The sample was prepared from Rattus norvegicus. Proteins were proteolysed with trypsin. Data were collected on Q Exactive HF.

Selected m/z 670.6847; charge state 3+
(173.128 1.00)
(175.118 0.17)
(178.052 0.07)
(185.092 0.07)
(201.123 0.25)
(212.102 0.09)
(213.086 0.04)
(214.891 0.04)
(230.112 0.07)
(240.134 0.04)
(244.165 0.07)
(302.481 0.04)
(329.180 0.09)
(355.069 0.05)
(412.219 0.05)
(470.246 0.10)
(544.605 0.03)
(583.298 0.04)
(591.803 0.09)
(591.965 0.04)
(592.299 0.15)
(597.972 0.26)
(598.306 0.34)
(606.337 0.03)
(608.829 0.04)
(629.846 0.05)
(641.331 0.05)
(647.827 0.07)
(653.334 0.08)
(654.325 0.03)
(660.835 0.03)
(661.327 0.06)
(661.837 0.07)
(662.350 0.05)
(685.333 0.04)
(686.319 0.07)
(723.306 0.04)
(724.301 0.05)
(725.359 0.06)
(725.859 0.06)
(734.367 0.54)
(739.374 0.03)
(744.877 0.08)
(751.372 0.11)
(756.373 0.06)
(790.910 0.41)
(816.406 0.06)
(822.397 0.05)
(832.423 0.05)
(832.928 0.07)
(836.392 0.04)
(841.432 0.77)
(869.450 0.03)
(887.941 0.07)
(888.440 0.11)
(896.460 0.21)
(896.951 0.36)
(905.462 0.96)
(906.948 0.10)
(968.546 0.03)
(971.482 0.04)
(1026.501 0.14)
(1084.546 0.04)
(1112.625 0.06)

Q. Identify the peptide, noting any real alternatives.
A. TVQTLEGVRPTAASEAHSR
P(correct): 0.99

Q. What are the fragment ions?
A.
y1: 175.118
y4: 470.246
y6: 686.319
y10: 1026.501
y11²⁺: 591.803
y12²⁺: 641.331
y14²⁺: 734.367
y15²⁺: 790.910
y16²⁺: 841.432
y17²⁺: 905.462
b2: 201.123
b3: 329.180
y13-H2O²⁺: 660.835
y13-NH3²⁺: 661.327
y14-H2O²⁺: 725.359
y14-NH3²⁺: 725.859
y16-H2O²⁺: 832.423
y17-H2O²⁺: 896.460
y17-NH3²⁺: 896.951
b4-H2O: 412.219
a2: 173.128
int(QT-H2O): 212.102
int(QT): 230.112
y16-H2O²⁺ M+1: 832.928